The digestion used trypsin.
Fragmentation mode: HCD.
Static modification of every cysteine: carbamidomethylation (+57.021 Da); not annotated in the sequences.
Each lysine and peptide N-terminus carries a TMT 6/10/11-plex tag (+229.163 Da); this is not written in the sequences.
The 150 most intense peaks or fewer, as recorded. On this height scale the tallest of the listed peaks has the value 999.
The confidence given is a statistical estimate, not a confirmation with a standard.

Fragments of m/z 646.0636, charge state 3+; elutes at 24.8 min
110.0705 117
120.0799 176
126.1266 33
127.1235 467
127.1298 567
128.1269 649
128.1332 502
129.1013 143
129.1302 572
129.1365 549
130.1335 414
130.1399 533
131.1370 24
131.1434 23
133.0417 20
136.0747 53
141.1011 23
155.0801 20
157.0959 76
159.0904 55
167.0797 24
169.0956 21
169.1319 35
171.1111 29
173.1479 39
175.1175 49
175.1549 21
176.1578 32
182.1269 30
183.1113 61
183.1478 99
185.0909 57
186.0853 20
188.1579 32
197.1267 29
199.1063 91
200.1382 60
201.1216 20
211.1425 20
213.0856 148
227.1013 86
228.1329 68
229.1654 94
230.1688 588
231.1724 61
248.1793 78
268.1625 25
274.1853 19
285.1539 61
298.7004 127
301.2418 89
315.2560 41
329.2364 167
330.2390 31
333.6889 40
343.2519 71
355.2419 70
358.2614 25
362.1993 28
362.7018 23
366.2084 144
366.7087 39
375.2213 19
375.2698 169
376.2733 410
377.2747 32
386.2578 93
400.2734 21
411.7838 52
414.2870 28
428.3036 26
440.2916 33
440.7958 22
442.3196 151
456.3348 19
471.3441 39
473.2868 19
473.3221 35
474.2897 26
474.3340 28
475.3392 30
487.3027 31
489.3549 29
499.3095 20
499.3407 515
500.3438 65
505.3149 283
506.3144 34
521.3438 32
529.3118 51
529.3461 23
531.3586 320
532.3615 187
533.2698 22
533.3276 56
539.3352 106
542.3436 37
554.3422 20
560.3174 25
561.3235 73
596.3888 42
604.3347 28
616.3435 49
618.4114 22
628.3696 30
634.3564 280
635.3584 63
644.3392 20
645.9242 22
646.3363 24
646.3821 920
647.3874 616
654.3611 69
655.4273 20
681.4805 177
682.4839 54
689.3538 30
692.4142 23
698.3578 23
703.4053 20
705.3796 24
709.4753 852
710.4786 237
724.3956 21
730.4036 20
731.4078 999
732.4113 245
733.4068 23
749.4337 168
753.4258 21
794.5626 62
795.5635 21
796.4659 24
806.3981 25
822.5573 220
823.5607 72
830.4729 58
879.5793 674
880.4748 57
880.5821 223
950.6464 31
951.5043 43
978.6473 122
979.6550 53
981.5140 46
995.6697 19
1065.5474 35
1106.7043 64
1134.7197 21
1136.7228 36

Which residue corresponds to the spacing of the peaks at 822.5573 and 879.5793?
For a gap of 57.0220, the match is glycine (G), with residue mass 57.0215.

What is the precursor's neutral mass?
1935.169 Da [(m/z − 1.00728) × 3].

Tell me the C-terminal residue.
Lysine (K).

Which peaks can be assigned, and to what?
731.41 y4; 709.48 b5; 879.58 b7; 128.13 tag reporter; 230.17 cleaved tag; 129.13 tag reporter; 127.13 tag reporter; 129.14 tag reporter; 130.14 tag reporter; 499.34 b3; 128.13 tag reporter; 127.12 tag reporter; 130.13 tag reporter; 376.27 y1; 505.31 y2; 634.36 y3; 732.41 y4 isotope; 710.48 b5 isotope; 880.58 b7 isotope; 822.56 b6; 681.48 a5; 329.24 b1; 442.32 b2; 366.21 y4^2; 129.10 int GV-28; 978.65 b8; 183.15 int PL-28; 199.11 int PE-28; 301.24 a1; 227.10 int PE; 157.10 int GV; 823.56 b6 isotope; 228.13 int VQ; 500.34 b3 isotope; 1106.70 b9; 635.36 y3 isotope; 794.56 a6; 285.15 int GVQ; 231.17 cleaved tag isotope; 200.14 int VQ-28; 830.47 y5; 682.48 a5 isotope; 979.66 b8 isotope; 616.34 y3-18; 596.39 b4; 366.71 y4^2 isotope; 471.34 a3; 169.13 int VP-28; 506.31 y2 isotope; 126.13 tag reporter; 377.27 y1 isotope; 330.24 b1 isotope; 487.30 y2-18; 950.65 a8; 197.13 int VP; 171.11 int LG; 268.16 int LGP; 358.26 y1-18; 131.14 tag reporter; 131.14 tag reporter; 795.56 a6 isotope; 155.08 int GP; 211.14 int PL

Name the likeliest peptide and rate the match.
VLGPLIGVQVPEEK
Estimated probability: 99%
Competing matches: -

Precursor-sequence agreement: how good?
Calculation gives m/z 646.0676, hence an error of -6.2 ppm.

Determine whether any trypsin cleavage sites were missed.
Missed cleavages: none.

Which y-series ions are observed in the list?
y1, y2, y3, y4 and y5.

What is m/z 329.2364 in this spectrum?
m/z 329.2364 corresponds to b1, i.e. the first residue (V), charge 1+.